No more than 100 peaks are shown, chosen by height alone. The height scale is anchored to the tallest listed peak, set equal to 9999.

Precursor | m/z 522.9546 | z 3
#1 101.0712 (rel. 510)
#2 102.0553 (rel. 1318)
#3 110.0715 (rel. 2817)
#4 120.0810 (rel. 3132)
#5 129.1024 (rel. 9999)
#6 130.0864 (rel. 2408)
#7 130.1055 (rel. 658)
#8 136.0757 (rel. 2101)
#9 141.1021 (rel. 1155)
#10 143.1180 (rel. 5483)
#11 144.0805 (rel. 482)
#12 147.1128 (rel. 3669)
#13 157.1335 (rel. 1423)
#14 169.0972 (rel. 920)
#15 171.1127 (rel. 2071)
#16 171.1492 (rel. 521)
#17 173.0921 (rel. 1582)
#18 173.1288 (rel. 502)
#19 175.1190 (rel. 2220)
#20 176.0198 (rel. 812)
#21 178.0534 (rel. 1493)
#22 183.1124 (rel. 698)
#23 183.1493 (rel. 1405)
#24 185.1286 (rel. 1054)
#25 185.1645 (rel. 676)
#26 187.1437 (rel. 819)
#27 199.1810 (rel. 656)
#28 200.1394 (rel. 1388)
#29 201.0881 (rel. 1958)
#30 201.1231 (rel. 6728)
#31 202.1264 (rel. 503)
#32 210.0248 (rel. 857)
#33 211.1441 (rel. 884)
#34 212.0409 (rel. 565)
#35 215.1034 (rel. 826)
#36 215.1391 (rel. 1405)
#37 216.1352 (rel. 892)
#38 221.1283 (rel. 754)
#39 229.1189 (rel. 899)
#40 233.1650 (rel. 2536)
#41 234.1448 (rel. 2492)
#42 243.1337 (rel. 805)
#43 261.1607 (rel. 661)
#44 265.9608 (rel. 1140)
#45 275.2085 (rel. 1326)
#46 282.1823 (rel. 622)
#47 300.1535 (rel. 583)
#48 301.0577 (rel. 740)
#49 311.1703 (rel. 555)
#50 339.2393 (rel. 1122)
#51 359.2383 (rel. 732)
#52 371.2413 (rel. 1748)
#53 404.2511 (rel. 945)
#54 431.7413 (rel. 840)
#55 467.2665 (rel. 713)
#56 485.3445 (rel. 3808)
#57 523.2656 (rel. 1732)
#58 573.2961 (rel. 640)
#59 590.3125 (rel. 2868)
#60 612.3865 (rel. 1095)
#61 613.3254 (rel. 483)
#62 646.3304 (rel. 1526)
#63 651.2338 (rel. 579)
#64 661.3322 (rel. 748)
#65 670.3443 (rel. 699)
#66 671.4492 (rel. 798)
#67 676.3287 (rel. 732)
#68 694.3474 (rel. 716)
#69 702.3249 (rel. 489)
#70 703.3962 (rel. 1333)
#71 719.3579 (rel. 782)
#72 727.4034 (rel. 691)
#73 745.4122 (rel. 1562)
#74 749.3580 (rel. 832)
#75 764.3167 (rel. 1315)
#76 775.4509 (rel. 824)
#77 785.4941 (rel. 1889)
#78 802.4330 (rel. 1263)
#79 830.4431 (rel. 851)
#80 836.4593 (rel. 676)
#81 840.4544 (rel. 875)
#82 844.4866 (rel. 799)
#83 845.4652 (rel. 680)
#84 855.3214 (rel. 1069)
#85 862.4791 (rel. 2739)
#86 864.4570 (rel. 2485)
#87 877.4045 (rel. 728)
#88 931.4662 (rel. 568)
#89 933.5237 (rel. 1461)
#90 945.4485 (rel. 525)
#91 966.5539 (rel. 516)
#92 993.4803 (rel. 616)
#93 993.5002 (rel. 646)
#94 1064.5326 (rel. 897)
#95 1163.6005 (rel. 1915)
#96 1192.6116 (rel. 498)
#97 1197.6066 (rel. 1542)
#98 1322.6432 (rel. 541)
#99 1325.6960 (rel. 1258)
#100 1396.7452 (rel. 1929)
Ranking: {"AVAKVEEHIADAVSK": "99%"}
Theoretical neutral mass: 1565.8413 Da
Precursor error: +0.4 ppm
Intensity explained: 36%
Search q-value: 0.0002
Interpreted peaks:
  129.10 y1-18
  143.12 a2
  147.11 y1
  590.31 y6
  110.07 imm. H
  234.14 y2
  864.46 b8
  130.09 y1-17
  171.11 b2
  1396.75 y13
  1163.60 b11
  1197.61 y11
  703.40 y7
  102.06 imm. E
  1325.70 y12
  404.25 y4
  216.14 y2-18
  840.45 y8
  727.40 b7
  836.46 a8
  130.11 y1-18 isotope
  573.30 y6-17
  300.15 int IAD

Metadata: The digest was prepared with trypsin. Where isotope peaks gave a fragment's charge, it was converted to its singly charged m/z.